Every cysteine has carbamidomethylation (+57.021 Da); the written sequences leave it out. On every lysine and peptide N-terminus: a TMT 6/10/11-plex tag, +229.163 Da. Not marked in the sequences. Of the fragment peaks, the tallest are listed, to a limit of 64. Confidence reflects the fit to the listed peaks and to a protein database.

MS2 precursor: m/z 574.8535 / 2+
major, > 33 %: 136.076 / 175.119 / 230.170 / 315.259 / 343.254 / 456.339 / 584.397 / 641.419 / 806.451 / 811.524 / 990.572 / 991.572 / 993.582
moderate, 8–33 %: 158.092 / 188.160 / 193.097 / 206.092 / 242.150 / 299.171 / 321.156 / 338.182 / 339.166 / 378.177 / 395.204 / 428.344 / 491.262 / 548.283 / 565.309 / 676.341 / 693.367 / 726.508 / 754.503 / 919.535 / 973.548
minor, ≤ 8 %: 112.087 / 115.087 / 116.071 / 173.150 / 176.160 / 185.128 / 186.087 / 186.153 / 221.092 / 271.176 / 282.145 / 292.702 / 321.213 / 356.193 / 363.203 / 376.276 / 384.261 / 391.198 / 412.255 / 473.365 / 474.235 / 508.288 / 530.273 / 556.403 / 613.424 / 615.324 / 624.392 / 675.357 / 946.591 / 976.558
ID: LIQGLGYR - 99%
PTMs: only the fixed ones; Monoisotopic mass: 1147.6916 Da; Bond coverage: 7 of 7; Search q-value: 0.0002; Measured neutral mass: 1147.692 Da
Annotation: 175.119 (y1), 338.182 (y2), 395.204 (y3), 508.288 (y4), 565.309 (y5), 693.367 (y6), 806.451 (y7), 343.254 (b1), 456.339 (b2), 584.397 (b3), 641.419 (b4), 754.503 (b5), 811.524 (b6), 158.092 (y1-NH3), 321.156 (y2-NH3), 378.177 (y3-NH3), 491.262 (y4-NH3), 548.283 (y5-NH3), 676.341 (y6-NH3), 624.392 (b4-NH3), 315.259 (a1), 428.344 (a2), 556.403 (a3), 613.424 (a4), 726.508 (a5), 186.087 (QG internal), 193.097 (GY-CO internal), 221.092 (GY internal), 242.150 (IQ internal), 299.171 (IQG internal), 356.193 (QGLG internal), 391.198 (GLGY internal), 412.255 (IQGL internal), 112.087 (imm R-NH3), 136.076 (imm Y), 230.170 (whole tag)

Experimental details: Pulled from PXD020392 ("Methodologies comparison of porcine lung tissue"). The sample analysed here came from Sus scrofa domesticus. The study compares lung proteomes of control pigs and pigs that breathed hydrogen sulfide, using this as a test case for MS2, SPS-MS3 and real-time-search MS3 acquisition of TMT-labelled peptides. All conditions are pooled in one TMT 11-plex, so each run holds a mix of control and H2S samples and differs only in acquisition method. Recorded for this sample: material: lung tissue; tmt mix: control and hydrogen sulfide inhalation lung samples; fraction: fraction 4. Enzyme: trypsin. The instrument in this experiment was Orbitrap Fusion Lumos; ions were fragmented by HCD.